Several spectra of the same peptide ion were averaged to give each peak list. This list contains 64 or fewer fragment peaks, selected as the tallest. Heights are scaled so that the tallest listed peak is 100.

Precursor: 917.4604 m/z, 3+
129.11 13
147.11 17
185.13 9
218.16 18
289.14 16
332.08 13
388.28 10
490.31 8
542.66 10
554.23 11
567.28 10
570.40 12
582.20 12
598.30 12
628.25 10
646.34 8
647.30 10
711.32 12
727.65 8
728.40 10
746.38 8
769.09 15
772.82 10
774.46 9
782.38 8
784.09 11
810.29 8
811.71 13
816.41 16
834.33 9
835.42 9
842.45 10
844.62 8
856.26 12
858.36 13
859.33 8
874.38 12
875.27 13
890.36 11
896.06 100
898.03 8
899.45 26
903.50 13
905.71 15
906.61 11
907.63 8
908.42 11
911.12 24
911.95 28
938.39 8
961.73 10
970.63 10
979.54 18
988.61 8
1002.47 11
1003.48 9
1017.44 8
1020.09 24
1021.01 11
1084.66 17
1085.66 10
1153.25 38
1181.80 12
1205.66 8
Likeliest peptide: LAM[Oxidation]LHEVQEQLN[Deamidated]STHVEKEEVAAK (75%); or LAM[Oxidation]LHEVQEQ[Deamidated]LNSTHVEKEEVAAK (20%)
Peak assignments under the best match: 129.11 y(1)-H2O, 147.11 y(1), 185.13 b(2), 218.16 y(2), 289.14 y(3), 332.08 b(3), 388.28 y(4), 570.40 y(10)^2, 582.20 b(5), 598.30 b(10)^2, 646.34 y(6), 711.32 b(6), 774.46 y(7), 842.45 y(15)^2, 903.50 y(8), 938.39 b(8), 1002.47 y(9), 1153.25 y(20)^2

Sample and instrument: Species sampled: Zea mays. Fragmentation was done with HCD. Fragments were measured at unit resolution, so match them within 0.5 m/z.